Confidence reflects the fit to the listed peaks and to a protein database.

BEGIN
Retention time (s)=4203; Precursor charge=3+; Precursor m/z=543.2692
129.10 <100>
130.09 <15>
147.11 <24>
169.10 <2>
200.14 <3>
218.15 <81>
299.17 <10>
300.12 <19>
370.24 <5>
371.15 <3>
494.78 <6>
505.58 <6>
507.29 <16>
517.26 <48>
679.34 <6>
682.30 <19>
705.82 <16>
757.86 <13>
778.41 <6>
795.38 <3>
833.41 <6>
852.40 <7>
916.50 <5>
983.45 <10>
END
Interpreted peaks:
147.11 → y1
218.15 → y2
517.26 → y5
833.41 → y8
757.86 → y14^2
505.58 → y14^3
682.30 → b6
795.38 → b7
852.40 → b8
983.45 → b9
705.82 → b13^2
129.10 → y1-H2O
130.09 → y1-NH3
200.14 → y2-H2O
299.17 → internal QIG
300.12 → internal PSD
371.15 → internal PSDA
Best hit: IGDHMQIGMKPSDAK (99%)
Elemental formula: C68H114N20O22S2
Share of listed intensity explained: 89%
Bonds covered: 8 of 14
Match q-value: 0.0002
Protein match: Ubiquinol--cytochrome c reductase, cytochrome c1 (petC, Q88N93)
Species: Pseudomonas putida
Measured neutral mass: 1626.786 Da
Stretches of unproven order: G2-Q6, P11-D13

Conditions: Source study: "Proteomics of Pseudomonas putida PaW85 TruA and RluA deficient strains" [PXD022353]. The sample material stems from Pseudomonas putida KT2440. Sample details: strain: PaW85 (KT2440 isogenic); material: whole cells; genotype: wild type; medium: M9 glucose + casamino acids; time: mid-log phase. Proteolysis: trypsin. Data acquired on LTQ Orbitrap XL.